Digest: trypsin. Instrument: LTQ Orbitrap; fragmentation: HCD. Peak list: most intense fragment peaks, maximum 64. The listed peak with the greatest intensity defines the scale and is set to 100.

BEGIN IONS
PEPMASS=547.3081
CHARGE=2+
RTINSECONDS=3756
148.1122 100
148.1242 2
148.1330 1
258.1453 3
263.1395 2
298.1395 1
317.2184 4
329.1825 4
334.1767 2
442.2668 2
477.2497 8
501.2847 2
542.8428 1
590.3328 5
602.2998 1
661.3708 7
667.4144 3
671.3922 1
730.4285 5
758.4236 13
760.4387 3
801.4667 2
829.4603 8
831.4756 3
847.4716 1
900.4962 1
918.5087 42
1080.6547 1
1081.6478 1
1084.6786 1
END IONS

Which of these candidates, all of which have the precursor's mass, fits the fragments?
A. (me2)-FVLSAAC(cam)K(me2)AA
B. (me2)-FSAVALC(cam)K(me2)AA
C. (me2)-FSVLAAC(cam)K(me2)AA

The answer is B.

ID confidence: 90%
Peak identities: a1 (148.1122), int. SAV (258.1453), b2 (263.1395), y3 (317.2184), int. SAVA (329.1825), b3 (334.1767), y4 (477.2497), int. ALC(cam)K(me2) (501.2847), y5 (590.3328), y6 (661.3708), y7 (760.4387), y8 (831.4756), y9-H2O (900.4962), y9 (918.5087)